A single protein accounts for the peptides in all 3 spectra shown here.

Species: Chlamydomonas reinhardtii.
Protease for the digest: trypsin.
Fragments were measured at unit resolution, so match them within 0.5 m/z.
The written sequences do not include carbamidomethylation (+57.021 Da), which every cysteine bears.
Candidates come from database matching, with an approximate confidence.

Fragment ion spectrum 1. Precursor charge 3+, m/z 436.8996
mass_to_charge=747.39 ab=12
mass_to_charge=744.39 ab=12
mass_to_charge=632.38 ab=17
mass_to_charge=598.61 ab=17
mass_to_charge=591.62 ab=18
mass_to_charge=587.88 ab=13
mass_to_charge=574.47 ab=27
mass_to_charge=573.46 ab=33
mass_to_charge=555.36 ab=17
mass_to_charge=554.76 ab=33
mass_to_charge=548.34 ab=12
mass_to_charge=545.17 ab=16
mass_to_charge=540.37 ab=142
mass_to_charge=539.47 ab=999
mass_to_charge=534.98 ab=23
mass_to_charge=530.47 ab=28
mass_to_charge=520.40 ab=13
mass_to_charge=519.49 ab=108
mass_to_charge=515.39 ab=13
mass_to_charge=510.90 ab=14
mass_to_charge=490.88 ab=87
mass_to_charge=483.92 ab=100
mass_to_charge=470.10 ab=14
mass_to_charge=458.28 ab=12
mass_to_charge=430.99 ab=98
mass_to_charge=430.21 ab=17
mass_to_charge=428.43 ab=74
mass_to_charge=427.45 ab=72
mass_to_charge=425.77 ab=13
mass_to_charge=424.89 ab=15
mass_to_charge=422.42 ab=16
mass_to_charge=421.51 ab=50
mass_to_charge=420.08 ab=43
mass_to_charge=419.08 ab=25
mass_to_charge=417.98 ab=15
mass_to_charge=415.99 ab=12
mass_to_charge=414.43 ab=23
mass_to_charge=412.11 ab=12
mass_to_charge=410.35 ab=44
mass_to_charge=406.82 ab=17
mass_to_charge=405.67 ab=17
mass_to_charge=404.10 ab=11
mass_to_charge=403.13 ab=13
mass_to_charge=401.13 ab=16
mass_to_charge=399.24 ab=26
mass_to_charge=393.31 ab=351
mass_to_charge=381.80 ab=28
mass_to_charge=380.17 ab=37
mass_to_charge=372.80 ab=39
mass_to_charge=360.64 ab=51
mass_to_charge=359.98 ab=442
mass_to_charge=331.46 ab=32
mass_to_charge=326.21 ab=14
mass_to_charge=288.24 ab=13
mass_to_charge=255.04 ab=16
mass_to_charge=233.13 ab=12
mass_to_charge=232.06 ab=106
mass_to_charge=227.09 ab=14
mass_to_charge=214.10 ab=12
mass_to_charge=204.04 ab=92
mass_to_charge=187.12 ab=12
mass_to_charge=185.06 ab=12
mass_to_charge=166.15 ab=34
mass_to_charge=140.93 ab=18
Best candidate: CAPPAPGLVDRR
Match confidence: 0.95
Runners-up: nothing close
Explained peaks: 539.47 (y10^2), 359.98 (y10^3), 232.06 (b2), 430.99 (parent-18^3), 204.04 (a2), 490.88 (y9^2), 166.15 (y2^2)

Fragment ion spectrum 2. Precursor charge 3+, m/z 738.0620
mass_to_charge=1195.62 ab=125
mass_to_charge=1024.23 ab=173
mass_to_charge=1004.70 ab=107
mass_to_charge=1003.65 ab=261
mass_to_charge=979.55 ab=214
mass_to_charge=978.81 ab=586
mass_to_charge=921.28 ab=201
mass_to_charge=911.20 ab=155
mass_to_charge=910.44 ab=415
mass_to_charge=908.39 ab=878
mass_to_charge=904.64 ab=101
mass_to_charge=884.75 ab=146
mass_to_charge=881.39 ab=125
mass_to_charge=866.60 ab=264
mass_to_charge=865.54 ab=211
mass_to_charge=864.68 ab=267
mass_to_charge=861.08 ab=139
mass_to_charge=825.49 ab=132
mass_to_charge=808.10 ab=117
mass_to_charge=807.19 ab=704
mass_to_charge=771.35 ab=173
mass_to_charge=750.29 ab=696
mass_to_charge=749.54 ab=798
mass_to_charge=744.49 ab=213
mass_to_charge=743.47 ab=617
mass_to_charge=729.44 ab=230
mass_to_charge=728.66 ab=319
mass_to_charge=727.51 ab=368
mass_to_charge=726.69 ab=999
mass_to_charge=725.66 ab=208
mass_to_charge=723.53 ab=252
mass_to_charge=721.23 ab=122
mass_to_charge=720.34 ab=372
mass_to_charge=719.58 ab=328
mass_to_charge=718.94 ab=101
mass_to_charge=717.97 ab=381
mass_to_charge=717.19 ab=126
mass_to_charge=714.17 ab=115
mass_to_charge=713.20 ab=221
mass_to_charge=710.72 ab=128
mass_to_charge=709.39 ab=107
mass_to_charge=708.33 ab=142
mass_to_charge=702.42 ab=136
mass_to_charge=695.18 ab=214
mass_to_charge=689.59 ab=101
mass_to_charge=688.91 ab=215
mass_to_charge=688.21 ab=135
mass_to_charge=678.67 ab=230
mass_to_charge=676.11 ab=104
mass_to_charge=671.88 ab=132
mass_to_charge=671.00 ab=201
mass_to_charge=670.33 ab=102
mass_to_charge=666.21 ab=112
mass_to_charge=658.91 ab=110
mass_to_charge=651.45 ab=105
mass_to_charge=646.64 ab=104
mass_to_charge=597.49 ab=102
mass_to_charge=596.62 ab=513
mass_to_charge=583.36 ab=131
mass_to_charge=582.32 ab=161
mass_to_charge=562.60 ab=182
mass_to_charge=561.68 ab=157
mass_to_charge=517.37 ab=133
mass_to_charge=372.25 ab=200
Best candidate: QKDLDAGRLPDFLPETAAVR
Match confidence: 0.99
Runners-up: nothing close
Explained peaks: 726.69 (b13-18^2), 807.19 (y15^2), 743.47 (y7), 978.81 (y18^2), 596.62 (b11-18^2), 864.68 (y16^2), 866.60 (b8-18), 1003.65 (y9), 979.55 (b9-18), 744.49 (y7+i), 921.28 (y17^2), 372.25 (b3), 771.35 (y14^2), 582.32 (b5-18), 517.37 (y5), 1004.70 (y9+i)

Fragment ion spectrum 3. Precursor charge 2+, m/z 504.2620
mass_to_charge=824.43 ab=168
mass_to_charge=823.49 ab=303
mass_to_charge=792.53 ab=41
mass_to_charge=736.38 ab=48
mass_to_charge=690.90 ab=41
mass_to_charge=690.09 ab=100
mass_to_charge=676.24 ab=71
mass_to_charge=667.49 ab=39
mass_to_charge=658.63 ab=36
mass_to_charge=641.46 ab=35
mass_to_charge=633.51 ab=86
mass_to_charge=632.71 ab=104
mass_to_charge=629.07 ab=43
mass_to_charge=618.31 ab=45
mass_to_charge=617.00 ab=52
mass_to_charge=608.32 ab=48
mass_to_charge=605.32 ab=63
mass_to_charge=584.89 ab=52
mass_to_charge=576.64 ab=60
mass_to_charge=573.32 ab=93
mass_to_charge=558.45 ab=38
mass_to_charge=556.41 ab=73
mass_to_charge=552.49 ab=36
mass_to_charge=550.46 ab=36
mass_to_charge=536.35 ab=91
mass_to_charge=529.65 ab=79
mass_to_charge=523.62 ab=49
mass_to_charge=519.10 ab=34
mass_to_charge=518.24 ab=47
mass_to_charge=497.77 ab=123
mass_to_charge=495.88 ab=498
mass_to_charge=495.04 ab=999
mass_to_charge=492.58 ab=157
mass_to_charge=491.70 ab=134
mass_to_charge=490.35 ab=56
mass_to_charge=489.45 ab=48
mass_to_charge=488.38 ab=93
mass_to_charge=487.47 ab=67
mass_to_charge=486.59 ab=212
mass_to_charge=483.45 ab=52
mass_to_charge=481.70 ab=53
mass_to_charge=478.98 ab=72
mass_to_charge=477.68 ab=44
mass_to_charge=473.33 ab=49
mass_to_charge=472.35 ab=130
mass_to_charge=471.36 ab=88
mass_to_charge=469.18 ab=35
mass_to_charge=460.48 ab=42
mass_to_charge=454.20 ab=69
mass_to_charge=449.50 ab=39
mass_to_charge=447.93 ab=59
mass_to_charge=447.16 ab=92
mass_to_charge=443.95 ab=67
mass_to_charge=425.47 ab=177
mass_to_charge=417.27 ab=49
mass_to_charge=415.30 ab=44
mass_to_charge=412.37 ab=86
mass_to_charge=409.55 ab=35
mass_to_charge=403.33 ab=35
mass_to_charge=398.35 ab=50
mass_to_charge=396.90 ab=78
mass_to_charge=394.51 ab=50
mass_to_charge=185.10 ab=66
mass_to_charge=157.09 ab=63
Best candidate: AISYTGPNGK
Match confidence: 0.99
Runners-up: nothing close
Explained peaks: 495.04 (parent-18^2), 823.49 (y8), 824.43 (y8+i), 472.35 (y5), 573.32 (y6), 536.35 (b5), 412.37 (y8^2), 556.41 (y6-17), 185.10 (b2), 398.35 (y4-17), 473.33 (y5+i), 417.27 (b4-18), 736.38 (y7), 518.24 (b5-18), 415.30 (y4)

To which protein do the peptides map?
Malate synthase (MS1, Q6X898).

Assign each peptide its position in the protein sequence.
QKDLDAGRLPDFLPETAAVR (53-72), CAPPAPGLVDRR (79-90), AISYTGPNGK (142-151).

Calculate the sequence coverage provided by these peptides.
42 of 546 amino acid residues (8%).